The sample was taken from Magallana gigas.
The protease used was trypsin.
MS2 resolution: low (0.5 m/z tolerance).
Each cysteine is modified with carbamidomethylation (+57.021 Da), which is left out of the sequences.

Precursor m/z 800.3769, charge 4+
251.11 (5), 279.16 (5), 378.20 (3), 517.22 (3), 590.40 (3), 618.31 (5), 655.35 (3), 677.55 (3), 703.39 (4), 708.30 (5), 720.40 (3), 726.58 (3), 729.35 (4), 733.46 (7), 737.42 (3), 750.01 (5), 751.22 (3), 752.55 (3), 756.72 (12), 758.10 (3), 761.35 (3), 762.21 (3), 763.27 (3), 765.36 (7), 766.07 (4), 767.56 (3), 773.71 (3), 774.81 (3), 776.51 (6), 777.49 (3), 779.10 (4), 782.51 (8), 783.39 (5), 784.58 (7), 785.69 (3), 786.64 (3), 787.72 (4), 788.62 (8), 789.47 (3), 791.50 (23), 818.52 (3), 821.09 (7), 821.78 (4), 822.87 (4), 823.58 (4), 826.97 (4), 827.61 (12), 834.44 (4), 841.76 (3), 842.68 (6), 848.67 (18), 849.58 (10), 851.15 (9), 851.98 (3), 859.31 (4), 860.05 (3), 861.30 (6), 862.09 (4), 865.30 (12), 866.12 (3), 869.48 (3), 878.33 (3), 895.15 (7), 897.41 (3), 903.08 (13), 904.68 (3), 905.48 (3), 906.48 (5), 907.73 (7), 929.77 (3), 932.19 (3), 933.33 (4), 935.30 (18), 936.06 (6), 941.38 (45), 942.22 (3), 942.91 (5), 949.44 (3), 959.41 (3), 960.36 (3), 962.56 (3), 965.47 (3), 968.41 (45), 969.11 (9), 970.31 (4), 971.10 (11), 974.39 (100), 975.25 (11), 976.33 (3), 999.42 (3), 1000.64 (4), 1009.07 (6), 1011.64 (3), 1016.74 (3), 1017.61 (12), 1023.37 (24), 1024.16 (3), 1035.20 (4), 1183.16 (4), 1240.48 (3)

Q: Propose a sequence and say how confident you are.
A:
1) MFVDLNPDPDKIIYSHFTCATDTDNIR 99%

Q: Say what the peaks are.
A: a2 at 251.11 | b2 at 279.16 | b3 at 378.20 | y4 at 517.22 | y5 at 618.31 | b6 at 720.40 | y6 at 733.46 | y19+++ at 756.72 | y7 at 834.44 | y14++ at 851.15 | y22+++ at 865.30 | y23+++ at 903.08 | y8 at 905.48 | y24-H2O+++ or b16-NH3++ at 935.30 | y24+++ at 941.38 | y25-H2O+++ at 968.41 | b25+++ at 971.10 | y25+++ at 974.39 | y26+++ at 1023.37

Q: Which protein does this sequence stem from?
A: Guanine nucleotide-binding protein subunit alpha (CGI_10011708, K1QAV0), residues 306 to 332.